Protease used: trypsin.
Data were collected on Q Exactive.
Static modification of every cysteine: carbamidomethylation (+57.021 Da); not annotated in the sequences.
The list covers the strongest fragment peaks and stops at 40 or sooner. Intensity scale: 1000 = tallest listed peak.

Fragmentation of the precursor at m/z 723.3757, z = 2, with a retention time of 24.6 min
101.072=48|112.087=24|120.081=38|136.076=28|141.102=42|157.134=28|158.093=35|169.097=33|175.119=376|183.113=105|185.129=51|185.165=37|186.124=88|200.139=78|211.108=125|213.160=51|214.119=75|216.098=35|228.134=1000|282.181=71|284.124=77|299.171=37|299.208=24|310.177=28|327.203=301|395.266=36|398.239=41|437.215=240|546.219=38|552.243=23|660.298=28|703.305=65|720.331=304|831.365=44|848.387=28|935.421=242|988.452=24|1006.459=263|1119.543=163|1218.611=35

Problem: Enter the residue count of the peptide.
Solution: Number of residues: 13.

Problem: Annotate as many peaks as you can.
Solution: 175.119 [y1 +R], 437.215 [y3 +FD], 552.243 [y4 +D], 720.331 [y6 +PA], 848.387 [y7 +Q], 935.421 [y8 +S], 1006.459 [y9 +A], 1119.543 [y10 +L], 1218.611 [y11 +V], 228.134 [b2 +LN], 327.203 [b3 +V], 158.093 [y1-NH3], 703.305 [y6-NH3], 831.365 [y7-NH3], 988.452 [y9-H2O], 211.108 [b2-NH3], 310.177 [b3-NH3], 200.139 [a2], 299.208 [a3], 141.102 [internal PA-CO], 157.134 [internal LA-CO], 169.097 [internal PA], 185.129 [internal LA], 185.165 [internal VL-CO], 186.124 [internal NV-CO], 213.160 [internal VL], 214.119 [internal NV], 216.098 [internal SQ], 284.124 [internal PAD], 398.239 [internal NVLA], 546.219 [internal PADFD], 101.072 [imm Q], 112.087 [imm R-NH3], 120.081 [imm F]

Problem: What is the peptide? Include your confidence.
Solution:
1. LNVLASQPADFDR [confident, 99%]

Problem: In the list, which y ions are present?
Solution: y1, y3, y4, y6, y7, y8, y9, y10 and y11.